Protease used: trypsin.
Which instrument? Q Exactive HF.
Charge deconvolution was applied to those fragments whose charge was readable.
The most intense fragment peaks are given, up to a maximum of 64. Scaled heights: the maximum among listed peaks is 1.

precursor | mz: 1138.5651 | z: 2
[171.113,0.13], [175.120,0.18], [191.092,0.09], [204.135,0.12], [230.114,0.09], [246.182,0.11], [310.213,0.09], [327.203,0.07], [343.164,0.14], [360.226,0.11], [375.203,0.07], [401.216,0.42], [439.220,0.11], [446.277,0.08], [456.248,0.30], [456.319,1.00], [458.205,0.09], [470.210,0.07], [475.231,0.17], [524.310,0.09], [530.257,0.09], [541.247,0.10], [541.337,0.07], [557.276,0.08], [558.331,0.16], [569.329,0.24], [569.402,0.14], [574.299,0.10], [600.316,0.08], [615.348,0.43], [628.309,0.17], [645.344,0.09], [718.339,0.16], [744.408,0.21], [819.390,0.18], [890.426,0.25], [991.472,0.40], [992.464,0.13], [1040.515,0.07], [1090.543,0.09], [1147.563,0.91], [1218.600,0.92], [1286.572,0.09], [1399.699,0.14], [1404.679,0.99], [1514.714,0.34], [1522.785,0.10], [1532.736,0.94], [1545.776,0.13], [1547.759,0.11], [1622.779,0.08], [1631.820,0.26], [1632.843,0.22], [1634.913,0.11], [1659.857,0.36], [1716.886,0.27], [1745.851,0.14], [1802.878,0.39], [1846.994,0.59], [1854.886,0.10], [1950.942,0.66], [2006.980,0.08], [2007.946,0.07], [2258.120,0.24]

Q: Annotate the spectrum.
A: 171.113 [b2]; 175.120 [y1]; 327.203 [b4]; 401.216 [y3]; 530.257 [y4]; 628.309 [b7-NH3]; 645.344 [b7]; 718.339 [y6]; 744.408 [b8]; 819.390 [y7]; 890.426 [y8]; 991.472 [y9]; 1090.543 [y10]; 1147.563 [y11]; 1218.600 [y12]; 1404.679 [y13]; 1514.714 [y14-H2O]; 1532.736 [y14]; 1631.820 [y15]; 1745.851 [y16]; 1802.878 [y17]; 2006.980 [y19]

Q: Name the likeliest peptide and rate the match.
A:
* AVVGFGNVQWAGVTATSTEPER (99%)

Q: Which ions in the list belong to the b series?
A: b2, b4, b7 and b8.

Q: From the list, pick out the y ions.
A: y1, y3, y4, y6, y7, y8, y9, y10, y11, y12, y13, y14, y15, y16, y17 and y19.

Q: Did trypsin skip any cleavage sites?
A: No missed cleavages.